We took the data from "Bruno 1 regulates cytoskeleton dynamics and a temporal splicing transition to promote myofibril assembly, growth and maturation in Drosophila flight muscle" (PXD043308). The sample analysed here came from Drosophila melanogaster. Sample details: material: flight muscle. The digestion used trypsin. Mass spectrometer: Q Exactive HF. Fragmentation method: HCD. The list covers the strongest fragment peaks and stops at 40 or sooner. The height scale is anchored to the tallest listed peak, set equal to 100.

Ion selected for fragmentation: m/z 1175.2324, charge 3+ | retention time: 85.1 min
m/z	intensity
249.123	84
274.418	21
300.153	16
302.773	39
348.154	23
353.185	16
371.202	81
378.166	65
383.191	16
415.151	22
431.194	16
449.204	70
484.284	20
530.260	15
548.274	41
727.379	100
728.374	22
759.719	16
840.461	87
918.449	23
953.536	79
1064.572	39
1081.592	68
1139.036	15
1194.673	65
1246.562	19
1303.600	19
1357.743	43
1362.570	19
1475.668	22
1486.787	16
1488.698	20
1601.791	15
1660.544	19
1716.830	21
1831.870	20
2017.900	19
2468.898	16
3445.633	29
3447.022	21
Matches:
  TFEAVEQLLESASTN[+0.9840]ADDDEYLQLINEIHSK: 80%
  TFEAVEQLLESASTNADDDEYLQLINEIHSK isolated at M+1: 10%
The extra dalton could be deamidation or an isotope peak.
Measured neutral mass: 3522.675 Da
Labelled peaks, assuming the first:
ion	m/z
y3	371.202
y4	484.284
y6	727.379
y7	840.461
y8	953.536
y9	1081.592
y10	1194.673
y11	1357.743
y12	1486.787
y13	1601.791
y14	1716.830
y15	1831.870
y17	2017.900
y20++	1139.036
y23++	1303.600
y26++	1488.698
b2	249.123
b3	378.166
b4	449.204
b5	548.274
b8	918.449
y9-NH3	1064.572
b4-H2O	431.194
b5-H2O	530.260
internal EAV	300.153
internal FEA	348.154